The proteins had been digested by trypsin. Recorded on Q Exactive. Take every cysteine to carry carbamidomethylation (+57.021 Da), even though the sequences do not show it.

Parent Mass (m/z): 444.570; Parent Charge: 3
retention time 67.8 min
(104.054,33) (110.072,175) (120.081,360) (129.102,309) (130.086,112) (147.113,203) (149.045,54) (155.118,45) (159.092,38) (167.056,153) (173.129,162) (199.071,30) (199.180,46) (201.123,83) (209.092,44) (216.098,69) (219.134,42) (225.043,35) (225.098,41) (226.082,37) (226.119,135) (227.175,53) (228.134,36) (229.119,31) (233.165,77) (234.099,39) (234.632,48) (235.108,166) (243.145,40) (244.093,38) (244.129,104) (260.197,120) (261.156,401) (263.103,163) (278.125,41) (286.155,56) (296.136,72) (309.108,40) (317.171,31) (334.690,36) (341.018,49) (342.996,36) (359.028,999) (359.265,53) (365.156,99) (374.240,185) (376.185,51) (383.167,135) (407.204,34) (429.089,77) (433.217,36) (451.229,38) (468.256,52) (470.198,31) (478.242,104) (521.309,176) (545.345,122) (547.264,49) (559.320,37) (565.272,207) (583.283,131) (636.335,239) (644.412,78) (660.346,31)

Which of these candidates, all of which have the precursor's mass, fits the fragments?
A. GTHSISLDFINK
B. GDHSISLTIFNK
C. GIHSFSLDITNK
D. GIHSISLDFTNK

GTHSISLDFINK, option A. Matching b and y ions: 8 for A, 3 for B, 2 for C and 2 for D.

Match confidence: 0.99
Peaks accounted for:
ion	m/z
imm(H)	110.072
imm(F)	120.081
y1-18	129.102
y1-17	130.086
y1	147.113
SI-28 internal	173.129
SI internal	201.123
HS internal	225.098
IN internal	228.134
LD internal	229.119
DF-28 internal	235.108
y2-18	243.145
y2-17	244.129
y2	261.156
DF internal	263.103
b3-18	278.125
b3	296.136
b4-18	365.156
y3	374.240
LDF internal	376.185
b4	383.167
b5-18	478.242
y4	521.309
b6-18	565.272
b6	583.283
y5	636.335